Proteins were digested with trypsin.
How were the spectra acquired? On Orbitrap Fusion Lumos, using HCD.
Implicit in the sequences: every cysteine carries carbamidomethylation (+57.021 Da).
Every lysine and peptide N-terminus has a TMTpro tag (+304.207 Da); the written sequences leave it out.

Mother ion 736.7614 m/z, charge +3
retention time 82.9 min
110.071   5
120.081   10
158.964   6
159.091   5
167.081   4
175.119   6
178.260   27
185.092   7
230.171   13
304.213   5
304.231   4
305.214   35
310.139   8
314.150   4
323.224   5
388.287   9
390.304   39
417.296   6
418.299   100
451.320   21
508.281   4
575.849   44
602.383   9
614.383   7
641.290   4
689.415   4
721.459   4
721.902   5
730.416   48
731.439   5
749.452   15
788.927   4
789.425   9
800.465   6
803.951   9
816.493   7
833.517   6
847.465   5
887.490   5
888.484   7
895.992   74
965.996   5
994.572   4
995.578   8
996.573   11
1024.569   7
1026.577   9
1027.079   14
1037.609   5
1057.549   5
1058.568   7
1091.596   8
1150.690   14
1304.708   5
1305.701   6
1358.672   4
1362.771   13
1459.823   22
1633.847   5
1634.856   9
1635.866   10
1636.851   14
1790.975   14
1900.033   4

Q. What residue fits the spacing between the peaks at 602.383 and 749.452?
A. Difference 147.069, in line with phenylalanine (F) (residue mass 147.068).

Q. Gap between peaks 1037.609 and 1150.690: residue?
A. The distance between the peaks is 113.081, which fits the residue mass of leucine or isoleucine (L/I), 113.084.

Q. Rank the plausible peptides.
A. IPSFPPDLGFPERK
Confidence: secure

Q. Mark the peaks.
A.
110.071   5 unassigned
120.081   10 F immonium
158.964   6 unassigned
159.091   5 unassigned
167.081   4 internal-PS-18
175.119   6 unassigned
178.260   27 unassigned
185.092   7 internal-PS
230.171   13 unassigned
304.213   5 y2(2+)
304.231   4 unassigned
305.214   35 whole tag
310.139   8 internal-PPD
314.150   4 unassigned
323.224   5 unassigned
388.287   9 unassigned
390.304   39 a1
417.296   6 unassigned
418.299   100 b1
451.320   21 y1
508.281   4 unassigned
575.849   44 y7(2+)
602.383   9 b3
614.383   7 unassigned
641.290   4 internal-PSFPPD
689.415   4 unassigned
721.459   4 a4
721.902   5 y10-17(2+)
730.416   48 y10(2+)
731.439   5 b4-18
749.452   15 b4
788.927   4 unassigned
789.425   9 unassigned
800.465   6 unassigned
803.951   9 y11(2+)
816.493   7 y4-17
833.517   6 y4
847.465   5 y12(2+)
887.490   5 unassigned
888.484   7 unassigned
895.992   74 y13(2+)
965.996   5 unassigned
994.572   4 unassigned
995.578   8 unassigned
996.573   11 unassigned
1024.569   7 unassigned
1026.577   9 unassigned
1027.079   14 unassigned
1037.609   5 y6
1057.549   5 unassigned
1058.568   7 unassigned
1091.596   8 unassigned
1150.690   14 y7
1304.708   5 unassigned
1305.701   6 unassigned
1358.672   4 unassigned
1362.771   13 y9
1459.823   22 y10
1633.847   5 unassigned
1634.856   9 unassigned
1635.866   10 unassigned
1636.851   14 unassigned
1790.975   14 y13
1900.033   4 unassigned

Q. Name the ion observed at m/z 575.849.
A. The ion y7(2+) gives the peak at m/z 575.849; it corresponds to the last 7 residues (LGFPERK), charge 2+.

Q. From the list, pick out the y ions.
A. y1, y2, y4, y6, y7, y9, y10, y11, y12 and y13.